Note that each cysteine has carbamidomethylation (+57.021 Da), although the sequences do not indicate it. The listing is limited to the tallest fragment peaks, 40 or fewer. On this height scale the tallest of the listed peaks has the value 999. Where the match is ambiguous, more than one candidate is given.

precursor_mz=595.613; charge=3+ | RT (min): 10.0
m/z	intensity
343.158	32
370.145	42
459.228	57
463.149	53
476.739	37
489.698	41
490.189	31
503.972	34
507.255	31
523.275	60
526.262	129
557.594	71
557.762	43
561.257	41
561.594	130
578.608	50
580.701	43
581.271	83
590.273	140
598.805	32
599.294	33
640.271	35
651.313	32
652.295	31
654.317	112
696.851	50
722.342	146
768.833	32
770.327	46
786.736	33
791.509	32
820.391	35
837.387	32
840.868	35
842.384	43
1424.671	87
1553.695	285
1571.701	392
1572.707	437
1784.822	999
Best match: NVEMDKDNGKQYSTR, 90%
Formula: C72H117N23O28S
Bonds covered: 6 of 14
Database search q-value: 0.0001
Species: Flavobacterium johnsoniae
Order taken from the database: M4-D5, K6-K10, Y12-R15
Annotation: 343.158 b3+, 507.255 internal KQYS, 526.262 y4+, 557.594 y14+++, 598.805 y10++, 654.317 y5+, 1424.671 y12-H2O+, 1553.695 y13-H2O+, 1571.701 y13+, 1572.707 y13+ iso1, 1784.822 parent+

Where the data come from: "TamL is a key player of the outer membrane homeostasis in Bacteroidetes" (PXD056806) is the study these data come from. Biological source: Flavobacterium johnsoniae. Sample conditions: medium: CYE medium. The digestion used trypsin. The measurements were made on timsTOF Pro.